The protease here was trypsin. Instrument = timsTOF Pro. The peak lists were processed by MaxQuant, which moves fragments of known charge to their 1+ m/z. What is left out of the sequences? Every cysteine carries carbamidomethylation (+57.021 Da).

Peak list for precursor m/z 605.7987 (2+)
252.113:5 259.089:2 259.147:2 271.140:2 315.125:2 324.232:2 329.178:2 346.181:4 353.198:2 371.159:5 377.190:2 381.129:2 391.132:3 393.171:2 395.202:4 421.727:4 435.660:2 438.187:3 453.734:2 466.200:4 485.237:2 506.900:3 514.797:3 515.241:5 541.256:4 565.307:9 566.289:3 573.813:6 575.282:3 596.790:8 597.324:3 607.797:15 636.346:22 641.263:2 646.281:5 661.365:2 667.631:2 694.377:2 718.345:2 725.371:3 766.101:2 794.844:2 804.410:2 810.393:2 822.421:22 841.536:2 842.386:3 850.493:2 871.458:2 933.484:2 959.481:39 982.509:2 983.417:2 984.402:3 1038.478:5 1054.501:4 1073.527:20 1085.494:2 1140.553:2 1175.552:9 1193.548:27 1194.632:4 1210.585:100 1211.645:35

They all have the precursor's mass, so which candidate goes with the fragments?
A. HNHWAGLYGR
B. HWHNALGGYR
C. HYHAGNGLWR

A, sequence HNHWAGLYGR.

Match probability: 99%
Ion assignments:
- b2, 252.113
- b3-H2O, 371.159
- y3-H2O, 377.190
- y3, 395.202
- int(NHW), 438.187
- y5, 565.307
- p-H2O(2+), 596.790
- y6, 636.346
- b5, 646.281
- y7, 822.421
- y8, 959.481
- y9, 1073.527
- p, 1210.585